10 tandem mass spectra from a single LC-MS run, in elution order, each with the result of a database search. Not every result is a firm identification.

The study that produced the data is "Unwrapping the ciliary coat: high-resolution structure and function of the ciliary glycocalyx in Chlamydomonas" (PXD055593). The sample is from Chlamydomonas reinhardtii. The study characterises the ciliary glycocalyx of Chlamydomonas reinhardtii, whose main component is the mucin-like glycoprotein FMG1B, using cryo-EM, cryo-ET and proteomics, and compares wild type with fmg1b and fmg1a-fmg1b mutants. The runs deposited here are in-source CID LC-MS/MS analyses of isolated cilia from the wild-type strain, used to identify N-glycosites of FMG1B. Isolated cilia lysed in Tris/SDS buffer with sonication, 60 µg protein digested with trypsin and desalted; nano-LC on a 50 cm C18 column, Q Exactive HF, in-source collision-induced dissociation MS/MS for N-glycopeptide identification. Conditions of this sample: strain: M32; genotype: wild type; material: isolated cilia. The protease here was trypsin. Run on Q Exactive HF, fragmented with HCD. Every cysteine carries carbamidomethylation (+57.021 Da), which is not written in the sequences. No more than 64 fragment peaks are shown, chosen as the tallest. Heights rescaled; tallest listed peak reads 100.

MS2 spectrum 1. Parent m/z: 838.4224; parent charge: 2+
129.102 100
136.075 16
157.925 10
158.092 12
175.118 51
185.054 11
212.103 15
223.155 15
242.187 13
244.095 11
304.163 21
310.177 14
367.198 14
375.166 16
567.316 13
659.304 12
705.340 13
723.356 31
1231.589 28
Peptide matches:
  LKSDPNYVVPEEER via the M+1 peak: fairly confident, 90%
Mods: none
Calculated monoisotopic mass: 1673.8261 Da
Backbone bonds with an ion: 5 of 13
Order not shown by the fragments: L1-K2, S3-D4, P5-V9, P10-E12
Peak identities:
136.075 immonium Y
158.092 y1-NH3+
175.118 y1+
242.187 b2+
304.163 y2+
375.166 internal-PNY
659.304 y5+
1231.589 y10+

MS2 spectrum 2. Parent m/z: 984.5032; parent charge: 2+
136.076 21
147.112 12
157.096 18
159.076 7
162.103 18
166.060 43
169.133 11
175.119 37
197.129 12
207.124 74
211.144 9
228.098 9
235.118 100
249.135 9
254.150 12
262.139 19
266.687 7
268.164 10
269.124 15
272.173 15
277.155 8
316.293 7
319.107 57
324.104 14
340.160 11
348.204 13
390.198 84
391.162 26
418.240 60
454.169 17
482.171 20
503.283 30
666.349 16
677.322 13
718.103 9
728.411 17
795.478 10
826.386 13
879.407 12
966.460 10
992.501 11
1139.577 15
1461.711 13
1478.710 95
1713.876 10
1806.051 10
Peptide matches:
  GVVPHPGGGAFLTTGSDGSVR: fairly confident, 90%
Mods: none
Calculated monoisotopic mass: 1966.9861 Da
Backbone bonds with an ion: 8 of 20
Order not shown by the fragments: G1-V2, V3-H5, P6-A10, G15-D17, G18-V20
Peak identities:
157.096 b2+
175.119 y1+
269.124 internal-PGGG
340.160 internal-PGGGA
418.240 y4+
677.322 y7+
879.407 y9+
992.501 y10+
1139.577 y11+
1461.711 y16-NH3+
1478.710 y16+

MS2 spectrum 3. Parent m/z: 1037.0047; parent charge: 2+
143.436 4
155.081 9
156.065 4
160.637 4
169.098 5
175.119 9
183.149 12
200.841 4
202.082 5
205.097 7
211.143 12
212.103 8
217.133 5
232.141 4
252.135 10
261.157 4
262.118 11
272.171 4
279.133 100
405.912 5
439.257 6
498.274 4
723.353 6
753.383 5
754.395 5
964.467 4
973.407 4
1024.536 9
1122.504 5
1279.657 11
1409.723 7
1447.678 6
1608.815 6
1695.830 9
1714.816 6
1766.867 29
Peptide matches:
  FGGPPGLQNRPWQNSSAPY: fairly confident, 90%
Mods: none
Calculated monoisotopic mass: 2071.9864 Da
Backbone bonds with an ion: 7 of 18
Order not shown by the fragments: F1-G2, P5-L7, N9-R10, P11-A17, P18-Y19
Peak identities:
155.081 internal-GP
169.098 internal-AP
202.082 internal-NS
205.097 b2+
212.103 internal-GGP
252.135 internal-GPP
262.118 b3+
279.133 y2+
754.395 b8+
1024.536 b10+
1447.678 y12+
1714.816 y15+

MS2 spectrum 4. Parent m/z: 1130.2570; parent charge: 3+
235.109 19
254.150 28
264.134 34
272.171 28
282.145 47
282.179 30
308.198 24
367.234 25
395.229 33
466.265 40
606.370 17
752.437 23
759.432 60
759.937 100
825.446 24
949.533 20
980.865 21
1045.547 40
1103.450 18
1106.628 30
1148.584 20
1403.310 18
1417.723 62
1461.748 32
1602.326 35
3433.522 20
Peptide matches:
  SPPLASPGVYATASPAASEDSPARPLAPASPALNR via the M+2 peak: tentative, 60%
Peak identities:
235.109 internal-YA
254.150 a3+
264.134 b3-H2O+
282.145 b3+
282.179 internal-PLA
308.198 internal-PPL
367.234 a4+
395.229 b4+
466.265 b5+
606.370 internal-PARPLA
759.432 y15++
759.937 y15++ iso1
1106.628 y11+
1417.723 y29++

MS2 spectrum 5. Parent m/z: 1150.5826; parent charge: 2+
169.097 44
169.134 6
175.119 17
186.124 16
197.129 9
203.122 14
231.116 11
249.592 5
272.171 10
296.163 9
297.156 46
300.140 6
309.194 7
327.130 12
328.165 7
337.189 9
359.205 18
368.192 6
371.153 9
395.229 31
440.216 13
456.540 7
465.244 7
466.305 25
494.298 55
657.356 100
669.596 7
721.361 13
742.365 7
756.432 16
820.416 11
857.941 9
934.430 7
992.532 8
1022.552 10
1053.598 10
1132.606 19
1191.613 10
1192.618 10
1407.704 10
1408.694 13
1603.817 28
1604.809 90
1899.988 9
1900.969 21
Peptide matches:
  VMPAPAQPVSEAQSAISFQPSR via the M+2 peak: tentative, 50%
  VMPAPAQPVSEAQ(deam)SAISFQPSR via the M+1 peak: doubtful, 25%
  VMPAPAQ(deam)PVSEAQSAISFQPSR via the M+1 peak: doubtful, 15%
A deamidated peptide is hard to tell from a heavier isotope of the unmodified one.
Peak identities (best match):
175.119 y1+
203.122 a2+
231.116 b2+
328.165 b3+
359.205 y3+
721.361 y6+
992.532 y9+
1191.613 y11+
1192.618 y11+ iso1
1407.704 y13+
1603.817 y15+
1604.809 y15+ iso1
1899.988 y18+

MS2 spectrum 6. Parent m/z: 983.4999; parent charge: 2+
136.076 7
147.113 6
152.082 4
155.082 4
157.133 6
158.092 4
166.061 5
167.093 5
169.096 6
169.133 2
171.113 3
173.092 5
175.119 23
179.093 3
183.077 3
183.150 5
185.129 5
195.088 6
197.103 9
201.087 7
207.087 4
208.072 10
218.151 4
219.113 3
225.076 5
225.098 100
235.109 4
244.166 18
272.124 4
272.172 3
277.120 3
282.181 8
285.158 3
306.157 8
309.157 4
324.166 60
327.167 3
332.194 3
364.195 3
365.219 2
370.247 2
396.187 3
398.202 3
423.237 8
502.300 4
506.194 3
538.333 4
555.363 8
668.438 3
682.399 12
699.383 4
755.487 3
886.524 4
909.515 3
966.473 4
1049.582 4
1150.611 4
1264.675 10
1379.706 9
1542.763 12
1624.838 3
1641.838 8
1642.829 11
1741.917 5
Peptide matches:
  SHVVYDNTYMSLPALVR via the M+1 peak: confident, 99%
Mods: none
Calculated monoisotopic mass: 1963.9826 Da
Backbone bonds with an ion: 11 of 16
Order not shown by the fragments: S1-H2, N7-T8, P13-V16
Peak identities:
136.076 immonium Y
157.133 internal-AL-CO
158.092 y1-NH3+
169.096 internal-PA
175.119 y1+
185.129 internal-AL
197.103 a2+
207.087 b2-H2O+
225.098 b2+
282.181 internal-LPA
306.157 b3-H2O+
324.166 b3+
370.247 y3-NH3+
423.237 b4+
538.333 y5-NH3+
555.363 y5+
668.438 y6+
755.487 y7+
886.524 y8+
1049.582 y9+
1264.675 y11+
1379.706 y12+
1542.763 y13+
1641.838 y14+
1642.829 y14+ iso1

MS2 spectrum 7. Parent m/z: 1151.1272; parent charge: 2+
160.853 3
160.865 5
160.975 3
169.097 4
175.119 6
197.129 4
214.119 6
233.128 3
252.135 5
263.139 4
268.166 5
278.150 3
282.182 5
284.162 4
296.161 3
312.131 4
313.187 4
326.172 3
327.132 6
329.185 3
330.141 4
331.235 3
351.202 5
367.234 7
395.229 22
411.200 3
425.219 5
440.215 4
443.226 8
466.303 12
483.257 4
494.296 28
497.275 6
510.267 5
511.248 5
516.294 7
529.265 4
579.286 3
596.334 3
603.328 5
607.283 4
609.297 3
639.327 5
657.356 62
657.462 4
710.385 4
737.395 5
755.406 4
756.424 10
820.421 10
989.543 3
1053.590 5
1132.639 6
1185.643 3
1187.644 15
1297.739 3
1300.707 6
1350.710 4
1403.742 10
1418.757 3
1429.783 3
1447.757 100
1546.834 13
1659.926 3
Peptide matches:
  VGGVGGTNLVPYPTATTISPRPF: confident, 99%
Mods: none
Calculated monoisotopic mass: 2300.2165 Da
Backbone bonds with an ion: 11 of 22
Order not shown by the fragments: V1-G3, G5-N8, P13-T14, A15-I18, P20-R21, P22-F23
Peak identities:
214.119 b3+
263.139 y2+
313.187 b4+
329.185 internal-TNL
330.141 internal-GGTN
510.267 b7-H2O+
516.294 y4+
603.328 y5+
737.395 b9-H2O+
755.406 b9+
989.543 y9+
1187.644 y11+
1350.710 y12+
1447.757 y13+
1546.834 y14+
1659.926 y15+

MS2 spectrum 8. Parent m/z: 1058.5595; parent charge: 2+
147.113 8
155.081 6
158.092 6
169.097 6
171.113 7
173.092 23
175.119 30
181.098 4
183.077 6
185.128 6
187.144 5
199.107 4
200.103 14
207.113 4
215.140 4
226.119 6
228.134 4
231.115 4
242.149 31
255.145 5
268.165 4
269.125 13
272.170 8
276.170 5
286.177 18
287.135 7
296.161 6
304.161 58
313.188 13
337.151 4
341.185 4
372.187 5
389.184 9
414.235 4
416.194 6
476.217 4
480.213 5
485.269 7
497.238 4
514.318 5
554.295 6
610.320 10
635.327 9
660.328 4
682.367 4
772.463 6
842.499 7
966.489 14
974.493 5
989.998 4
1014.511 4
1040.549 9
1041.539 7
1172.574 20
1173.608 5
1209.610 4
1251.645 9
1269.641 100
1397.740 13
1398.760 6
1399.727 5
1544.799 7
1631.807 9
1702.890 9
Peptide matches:
  TAIQASFKPPTSNIALGDER: confident, 99%
Mods: none
Calculated monoisotopic mass: 2115.0960 Da
Backbone bonds with an ion: 13 of 19
Order not shown by the fragments: T1-A2, P10-T11, S12-I14, A15-L16, G17-D18
Peak identities:
155.081 b2-H2O+
158.092 y1-NH3+
171.113 internal-LG
173.092 b2+
175.119 y1+
181.098 internal-PT-H2O
185.128 internal-AI
199.107 internal-PT
200.103 internal-QA
228.134 internal-NI
242.149 internal-IQ
268.165 b3-H2O+
276.170 internal-FK
286.177 b3+
287.135 y2-NH3+
296.161 internal-PPT
304.161 y2+
313.188 internal-AIQ
414.235 b4+
476.217 y4+
485.269 b5+
497.238 internal-PPTSN
554.295 b6-H2O+
610.320 internal-PPTSNI
635.327 y12++
660.328 y6+
974.493 y9+
1172.574 y11+
1251.645 y12-H2O+
1269.641 y12+
1397.740 y13+
1544.799 y14+
1631.807 y15+
1702.890 y16+

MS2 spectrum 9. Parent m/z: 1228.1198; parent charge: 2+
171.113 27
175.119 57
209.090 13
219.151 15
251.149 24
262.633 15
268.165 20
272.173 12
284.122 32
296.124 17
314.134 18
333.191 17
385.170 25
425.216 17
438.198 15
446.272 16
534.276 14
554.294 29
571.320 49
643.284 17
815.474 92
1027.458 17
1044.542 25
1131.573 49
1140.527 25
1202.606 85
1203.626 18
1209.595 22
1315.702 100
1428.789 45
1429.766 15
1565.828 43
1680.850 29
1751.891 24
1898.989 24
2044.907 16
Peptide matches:
  TPDAATFADHLLASGGDGAAAVLASR: confident, 99%
Mods: none
Calculated monoisotopic mass: 2454.2139 Da
Backbone bonds with an ion: 15 of 25
Order not shown by the fragments: T1-D3, A5-T6, G15-D17, G18-V22, A24-S25
Peak identities:
171.113 a2+
175.119 y1+
251.149 internal-HL
284.122 internal-PDA
296.124 b3-H2O+
314.134 b3+
333.191 y3+
385.170 b4+
438.198 b5-H2O+
446.272 y4+
815.474 y9+
1027.458 b10+
1044.542 y12+
1131.573 y13+
1140.527 b11+
1202.606 y14+
1315.702 y15+
1428.789 y16+
1565.828 y17+
1680.850 y18+
1751.891 y19+
1898.989 y20+

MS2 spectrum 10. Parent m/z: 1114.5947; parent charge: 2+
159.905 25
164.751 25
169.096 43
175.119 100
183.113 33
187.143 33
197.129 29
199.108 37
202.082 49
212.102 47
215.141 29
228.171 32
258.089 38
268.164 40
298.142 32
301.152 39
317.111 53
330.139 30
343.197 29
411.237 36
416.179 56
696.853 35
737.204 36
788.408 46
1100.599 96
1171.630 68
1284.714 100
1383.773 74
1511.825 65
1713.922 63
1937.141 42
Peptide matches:
  DSGGVVNSGAVLAGAAIAASMGPVR via the M+1 peak: leaning, 70%
  DSGGVVN(deam)SGAVLAGAAIAASMGPVR: doubtful, 15%
A deamidated peptide is hard to tell from a heavier isotope of the unmodified one.
Peak identities (best match):
175.119 y1+
197.129 internal-PV
202.082 internal-NS
301.152 internal-VNS
317.111 b4+
343.197 internal-IAAS
411.237 y4-NH3+
416.179 b5+
788.408 y8+
1100.599 y12+
1171.630 y13+
1284.714 y14+
1383.773 y15+
1511.825 y17+